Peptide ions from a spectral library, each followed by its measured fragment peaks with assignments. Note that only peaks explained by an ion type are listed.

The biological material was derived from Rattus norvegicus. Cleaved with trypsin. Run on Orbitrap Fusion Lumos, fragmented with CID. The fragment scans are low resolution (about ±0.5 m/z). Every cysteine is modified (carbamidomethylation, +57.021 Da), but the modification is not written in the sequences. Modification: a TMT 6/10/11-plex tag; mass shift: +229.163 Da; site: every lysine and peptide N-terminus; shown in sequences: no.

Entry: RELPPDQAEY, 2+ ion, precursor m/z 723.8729
293.1 = 0.03 y2-18
386.3 = 0.07 b1
469.3 = 1.00 b6^2
492.3 = 0.08 y4-18
498.3 = 0.03 b2-17
510.2 = 0.08 y4
515.3 = 0.11 b2
533.3 = 0.23 b7^2
568.8 = 0.21 b8^2
600.3 = 0.12 a3
611.3 = 0.16 b3-17
628.3 = 0.42 b3
633.3 = 0.75 b9^2
707.3 = 0.03 b4-18
708.4 = 0.05 b4-17
714.9 = 0.39 prec-18^2
819.3 = 0.54 y7
820.4 = 0.04 y7 M+1
932.4 = 0.06 y8
937.5 = 0.50 b6
1065.6 = 0.05 b7
1136.6 = 0.06 b8
How sure: 99%

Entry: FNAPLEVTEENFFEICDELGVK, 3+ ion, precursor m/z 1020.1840
376.3 = 0.31 y1
475.3 = 0.12 y2
491.4 = 0.06 b2
532.4 = 0.23 y3
533.5 = 0.05 y3 M+1
645.4 = 0.12 y4
772.5 = 0.07 b5
811.1 = 0.35 b12^2
871.6 = 0.07 y6-18
884.6 = 0.14 b13^2 or b6-17
889.5 = 0.10 y6
949.1 = 0.10 b14^2
1000.6 = 0.22 b7
1001.7 = 0.13 b7 M+1
1005.6 = 0.15 b15^2
1049.6 = 0.25 y7
1050.6 = 0.10 y7 M+1
1207.8 = 0.14 b18^2
1230.6 = 0.08 b9
1264.4 = 0.18 b19^2
1291.7 = 0.14 y9
1292.9 = 0.42 b20^2
1342.4 = 1.00 b21^2
1359.8 = 0.12 b10
1360.9 = 0.09 b10 M+1
1620.9 = 0.11 b12
1767.9 = 0.08 b13
How sure: 99%

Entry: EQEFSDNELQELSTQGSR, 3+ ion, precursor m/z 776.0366
319.2 = 0.14 y3
447.2 = 0.11 y4
531.3 = 0.04 y5-17
548.3 = 0.21 y5
549.3 = 0.04 y5 M+1
599.3 = 0.09 b3-17
604.8 = 0.24 b8^2
616.3 = 0.03 b3
617.3 = 0.05 y6-18
635.4 = 0.43 y6
636.3 = 0.09 y6 M+1
661.6 = 0.16 b9^2
725.4 = 0.07 b10^2
748.4 = 0.16 y7
749.4 = 0.06 y7 M+1
763.4 = 0.09 b4
790.1 = 1.00 b11^2
846.6 = 0.69 b12^2
877.4 = 0.13 y8
878.4 = 0.05 y8 M+1
890.2 = 0.36 b13^2
920.4 = 0.24 y16^2
965.4 = 0.04 b6
1004.7 = 0.10 b15^2
1005.5 = 0.13 y9
1006.5 = 0.04 y9 M+1
1033.4 = 0.28 b16^2
1076.8 = 0.15 b17^2
1208.5 = 0.15 b8
1209.5 = 0.05 b8 M+1
1321.6 = 0.11 b9
1322.6 = 0.07 b9 M+1
How sure: 99%